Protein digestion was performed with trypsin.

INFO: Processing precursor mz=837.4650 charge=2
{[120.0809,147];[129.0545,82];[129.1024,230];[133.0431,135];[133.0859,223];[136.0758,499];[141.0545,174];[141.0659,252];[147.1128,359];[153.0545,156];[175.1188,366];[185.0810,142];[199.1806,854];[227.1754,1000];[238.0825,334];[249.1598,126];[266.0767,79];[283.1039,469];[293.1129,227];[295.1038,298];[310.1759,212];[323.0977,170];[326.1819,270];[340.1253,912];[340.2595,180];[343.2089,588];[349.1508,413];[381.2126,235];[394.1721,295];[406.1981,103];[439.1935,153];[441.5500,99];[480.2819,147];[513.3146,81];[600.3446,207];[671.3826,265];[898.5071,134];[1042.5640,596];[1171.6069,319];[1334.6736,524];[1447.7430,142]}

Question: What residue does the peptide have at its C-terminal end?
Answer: That is arginine (R).

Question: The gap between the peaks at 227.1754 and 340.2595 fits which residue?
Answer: A gap of 113.0841 fits leucine or isoleucine (L/I), residue mass 113.0841.

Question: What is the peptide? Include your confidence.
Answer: {"LLIYEGSNLASGIPAR": "99%"}

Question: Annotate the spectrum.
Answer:
b2: 227.1754
a2: 199.1806
y11: 1042.5640
y3: 343.2089
y13: 1334.6736
imm Y: 136.0758
y1: 175.1188
y12: 1171.6069
y3-NH3: 326.1819
y7: 671.3826
int. YE: 293.1129
y6: 600.3446
b3: 340.2595
y14: 1447.7430
y9: 898.5071
int. IYE: 406.1981
y5: 513.3146

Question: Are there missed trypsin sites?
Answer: None were missed.

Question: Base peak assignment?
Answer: The ion b2 accounts for m/z 227.1754: the first 2 residues (LL), charge 1+.